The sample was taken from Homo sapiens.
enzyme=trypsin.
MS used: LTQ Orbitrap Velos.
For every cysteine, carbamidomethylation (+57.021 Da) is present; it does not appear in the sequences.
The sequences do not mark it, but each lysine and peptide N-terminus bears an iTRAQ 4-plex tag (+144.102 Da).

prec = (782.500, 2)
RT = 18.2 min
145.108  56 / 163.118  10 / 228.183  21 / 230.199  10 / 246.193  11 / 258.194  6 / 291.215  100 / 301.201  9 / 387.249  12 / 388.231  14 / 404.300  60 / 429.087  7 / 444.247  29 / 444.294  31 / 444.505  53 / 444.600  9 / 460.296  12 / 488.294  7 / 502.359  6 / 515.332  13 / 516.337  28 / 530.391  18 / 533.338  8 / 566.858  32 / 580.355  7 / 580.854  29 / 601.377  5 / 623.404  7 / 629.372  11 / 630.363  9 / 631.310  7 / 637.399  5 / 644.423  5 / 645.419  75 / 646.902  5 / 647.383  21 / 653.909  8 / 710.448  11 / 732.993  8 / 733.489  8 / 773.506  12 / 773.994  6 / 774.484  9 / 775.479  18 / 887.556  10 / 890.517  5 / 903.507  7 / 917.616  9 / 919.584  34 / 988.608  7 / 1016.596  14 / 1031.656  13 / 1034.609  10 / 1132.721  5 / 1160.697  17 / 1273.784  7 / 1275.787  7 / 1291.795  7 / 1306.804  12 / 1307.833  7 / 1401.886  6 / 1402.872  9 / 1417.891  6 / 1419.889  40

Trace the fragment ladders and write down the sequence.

With a charge of 2+, the precursor at m/z 782.500 amounts to 1562.985 Da as a neutral molecule.

Reading from the C-terminal end, the y series starts at water plus a proton (19.018):
y1 291.215: +272.197 = K(+144.10)
y2 404.300: +113.085 = L/I
y3 533.338: +129.038 = E
y4 647.383: +114.045 = N
y5 919.584: +272.201 = K(+144.10)
y6 1034.609: +115.025 = D
y7 1306.804: +272.195 = K(+144.10)
Spacing between the final y ion and MH+: 257.19 = L/I with the terminal +144.10

The b ladder begins at 1.007 (a proton) and is read from the N-terminus:
b1 258.194: +257.187 = L/I with the terminal +144.10
b2 530.391: +272.197 = K(+144.10)
b3 645.419: +115.028 = D
b4 917.616: +272.197 = K(+144.10)
b5 1031.656: +114.040 = N
b6 1160.697: +129.041 = E
b7 1273.784: +113.087 = L/I
Whole peptide (MH+, less water) minus the last b ion: 272.20 = K(+144.10)

matched_peptide = IKDKNELK; calculated_mass = 1562.984 Da. The masses do not tell L from I, so that choice is not read from the ladders.

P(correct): 0.99
Ion assignments: 145.108 (whole tag), 230.199 (a1), 258.194 (b1), 291.215 (y1), 387.249 (internal KN), 388.231 (internal KD), 404.300 (y2), 460.296 (y5^2+), 515.332 (y3-H2O), 516.337 (b5^2+), 530.391 (b2), 533.338 (y3), 580.854 (b6^2+), 629.372 (y4-H2O), 630.363 (y4-NH3), 637.399 (b7^2+), 645.419 (b3), 647.383 (y4), 653.909 (y7^2+), 773.994 (precursor-NH3^2+), 917.616 (b4), 919.584 (y5), 1016.596 (y6-H2O), 1031.656 (b5), 1034.609 (y6), 1160.697 (b6), 1273.784 (b7), 1306.804 (y7)